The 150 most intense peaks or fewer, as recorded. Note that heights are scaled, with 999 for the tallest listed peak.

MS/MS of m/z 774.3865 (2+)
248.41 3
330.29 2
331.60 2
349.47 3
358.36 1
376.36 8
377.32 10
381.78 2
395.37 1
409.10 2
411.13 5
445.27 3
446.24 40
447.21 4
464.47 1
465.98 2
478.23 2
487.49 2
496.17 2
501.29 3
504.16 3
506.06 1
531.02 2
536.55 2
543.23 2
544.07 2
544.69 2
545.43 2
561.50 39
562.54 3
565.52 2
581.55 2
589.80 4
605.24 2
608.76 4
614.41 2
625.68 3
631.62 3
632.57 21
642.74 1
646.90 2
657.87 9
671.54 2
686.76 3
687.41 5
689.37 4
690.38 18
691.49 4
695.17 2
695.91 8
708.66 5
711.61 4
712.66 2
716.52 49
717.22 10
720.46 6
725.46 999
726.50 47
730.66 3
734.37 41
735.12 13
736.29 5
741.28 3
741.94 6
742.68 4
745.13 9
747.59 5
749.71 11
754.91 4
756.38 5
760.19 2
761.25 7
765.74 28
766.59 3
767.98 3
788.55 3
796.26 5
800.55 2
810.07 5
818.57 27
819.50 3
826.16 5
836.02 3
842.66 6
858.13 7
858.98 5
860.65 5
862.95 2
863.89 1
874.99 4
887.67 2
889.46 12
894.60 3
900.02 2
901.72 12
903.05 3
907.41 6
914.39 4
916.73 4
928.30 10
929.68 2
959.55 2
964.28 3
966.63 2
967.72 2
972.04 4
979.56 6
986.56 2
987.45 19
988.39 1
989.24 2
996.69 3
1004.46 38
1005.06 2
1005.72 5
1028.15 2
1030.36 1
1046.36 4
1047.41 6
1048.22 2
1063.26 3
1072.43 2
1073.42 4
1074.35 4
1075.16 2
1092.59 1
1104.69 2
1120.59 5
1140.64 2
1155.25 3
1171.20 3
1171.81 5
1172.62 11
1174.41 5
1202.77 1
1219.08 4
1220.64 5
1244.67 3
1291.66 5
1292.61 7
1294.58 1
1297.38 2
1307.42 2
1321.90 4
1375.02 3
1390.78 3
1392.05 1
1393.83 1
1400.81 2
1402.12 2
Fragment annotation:
561.50,y3
818.57,y6
1004.46,y7
446.24,b2-H3PO4
632.57,b3-H3PO4
725.46,precursor-H3PO4^2
765.74,precursor-H2O^2
447.21,b2-H3PO4 M+1
562.54,y3 M+1
819.50,y6 M+1
Candidate sequences:
- [+229.1629]-FS[+79.9663]WGAEGQK[+229.1629] (0.99)
Molecular formula: C62[13C]8H105N14[15N]2O21P; Intensity explained: 64%; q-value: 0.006; Stretches of unproven order: F1-S2, G4-E6, G7-K9

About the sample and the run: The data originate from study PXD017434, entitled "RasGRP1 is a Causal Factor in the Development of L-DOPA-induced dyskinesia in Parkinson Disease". This sample is of Mus musculus origin. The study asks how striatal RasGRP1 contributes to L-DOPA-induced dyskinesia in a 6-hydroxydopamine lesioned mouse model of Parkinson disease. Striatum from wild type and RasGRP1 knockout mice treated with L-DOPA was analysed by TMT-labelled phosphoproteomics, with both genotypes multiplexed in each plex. Striatum lysed in RIPA, acetone precipitated, reduced/alkylated, trypsin digested, TMT labelled and pooled; phosphopeptides enriched with Fe-NTA; nanoLC on PepMap C18 (240 min gradient), Orbitrap Fusion SPS-MS3. Sample conditions: material: striatum; treatment: L-DOPA; extract: phosphopeptide enrichment (Fe-NTA). Proteolysis was carried out with trypsin. Measured on Orbitrap Fusion (CID). Low-resolution MS/MS; allow 0.5 m/z on fragment masses.